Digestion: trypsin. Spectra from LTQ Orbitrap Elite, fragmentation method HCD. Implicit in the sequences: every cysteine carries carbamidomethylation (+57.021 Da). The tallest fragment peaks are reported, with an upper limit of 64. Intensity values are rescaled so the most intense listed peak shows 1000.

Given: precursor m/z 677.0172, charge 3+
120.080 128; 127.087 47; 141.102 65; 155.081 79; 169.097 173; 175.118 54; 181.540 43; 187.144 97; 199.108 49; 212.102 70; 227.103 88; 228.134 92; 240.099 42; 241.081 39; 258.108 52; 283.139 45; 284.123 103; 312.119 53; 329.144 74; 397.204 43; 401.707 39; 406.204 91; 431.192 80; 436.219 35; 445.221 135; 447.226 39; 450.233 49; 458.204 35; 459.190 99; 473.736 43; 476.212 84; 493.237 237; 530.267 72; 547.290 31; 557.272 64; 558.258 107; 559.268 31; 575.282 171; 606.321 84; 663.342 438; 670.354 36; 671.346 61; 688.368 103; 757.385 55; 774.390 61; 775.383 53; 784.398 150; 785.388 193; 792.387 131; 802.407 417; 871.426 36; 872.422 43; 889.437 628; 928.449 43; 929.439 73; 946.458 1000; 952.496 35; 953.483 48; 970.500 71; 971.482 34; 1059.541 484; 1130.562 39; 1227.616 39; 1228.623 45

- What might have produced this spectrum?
  QEAFVLNPAIGPEGLSGSSR
Certainty: confident

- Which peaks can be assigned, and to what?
  120.080 [immonium F], 127.087 [int(GP-CO)], 141.102 [int(PA-CO)], 155.081 [int(GP)], 169.097 [int(PA)], 175.118 [y1], 199.108 [int(PE-CO)], 212.102 [int(NP)], 227.103 [int(PE)], 228.134 [int(LN)], 240.099 [b2-H2O], 241.081 [b2-NH3], 258.108 [b2], 283.139 [int(NPA)], 284.123 [int(GPE)], 312.119 [b3-NH3], 329.144 [b3], 397.204 [int(IGPE)], 406.204 [y4], 436.219 [y9-H2O^2], 445.221 [y9^2], 447.226 [int(EAFV)], 458.204 [b4-H2O], 459.190 [b4-NH3], 473.736 [y10^2], 476.212 [b4], 493.237 [y5], 547.290 [a5], 557.272 [b5-H2O], 558.258 [b5-NH3], 575.282 [b5], 606.321 [y6], 663.342 [y7], 670.354 [b6-H2O], 671.346 [y14^2], 688.368 [b6], 784.398 [b7-H2O], 785.388 [b7-NH3], 792.387 [y8], 802.407 [b7], 871.426 [y9-H2O], 889.437 [y9], 928.449 [y10-H2O], 929.439 [y10-NH3], 946.458 [y10], 952.496 [b9-H2O], 970.500 [b9], 1059.541 [y11]

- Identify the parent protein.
  Glucokinase regulatory protein (Gckr, Q91X44), residues 240 to 259.

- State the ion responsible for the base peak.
  Identity of m/z 946.458: y10 - the last 10 residues (GPEGLSGSSR), charge 1+.

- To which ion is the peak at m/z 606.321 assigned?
  The ion at m/z 606.321 is y6, corresponding to the last 6 residues (LSGSSR), charge 1+.